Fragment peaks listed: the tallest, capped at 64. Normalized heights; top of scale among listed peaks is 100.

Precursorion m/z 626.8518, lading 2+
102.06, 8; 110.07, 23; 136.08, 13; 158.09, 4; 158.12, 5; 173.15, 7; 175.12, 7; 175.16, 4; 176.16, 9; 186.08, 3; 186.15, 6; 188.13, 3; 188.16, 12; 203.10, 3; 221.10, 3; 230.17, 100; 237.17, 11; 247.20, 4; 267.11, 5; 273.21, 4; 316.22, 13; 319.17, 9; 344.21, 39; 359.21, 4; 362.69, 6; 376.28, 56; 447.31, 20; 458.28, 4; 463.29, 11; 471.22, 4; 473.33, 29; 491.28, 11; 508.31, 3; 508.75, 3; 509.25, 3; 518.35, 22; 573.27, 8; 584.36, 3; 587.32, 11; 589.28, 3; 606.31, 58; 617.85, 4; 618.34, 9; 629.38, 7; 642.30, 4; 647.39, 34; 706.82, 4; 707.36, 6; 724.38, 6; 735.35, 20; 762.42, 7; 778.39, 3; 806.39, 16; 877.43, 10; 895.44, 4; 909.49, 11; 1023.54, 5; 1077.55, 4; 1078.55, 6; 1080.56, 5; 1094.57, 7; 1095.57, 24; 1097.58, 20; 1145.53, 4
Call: (+229.16)-NFDEAAK(+229.16)
Confidence in the match: 0.99
Alternative assignments: none found
Precursor mass error: +2.0 ppm; Explained intensity: 61%; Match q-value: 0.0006; Protein: Cytochrome c oxidase assembly factor 7 (Coa7, Q921H9); Location: 50-56; Measured neutral mass: 1251.689 Da
Assignments: intact tag = 230.17; b(3) = 606.31; y(1) = 376.28; b(1) = 344.21; y(4) = 647.39; y(3) = 518.35; b(4) = 735.35; y(2) = 447.31; b(5) = 806.39; a(1) = 316.22; y(6) = 909.49; a(2) = 463.29; b(2) = 491.28; b(6) = 877.43; parent-NH3++ = 618.34; imm E = 102.06; y(4)-H2O = 629.38; y(5) = 762.42; a(4) = 707.36; parent-H2O++ = 617.85; b(3)-NH3 = 589.28; a(5) = 778.39

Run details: Taxonomy: Mus musculus. Sample details: strain: C57BL/6 background; material: tibialis anterior muscle; health: mixed: healthy and Duchenne muscular dystrophy models; time: 16 weeks of age; multiplexed genotypes: wild type, mdx, mdx52 (3 mice each); fraction: IEF fraction 38. Proteolysis was carried out with trypsin. These are HCD spectra acquired on Q Exactive.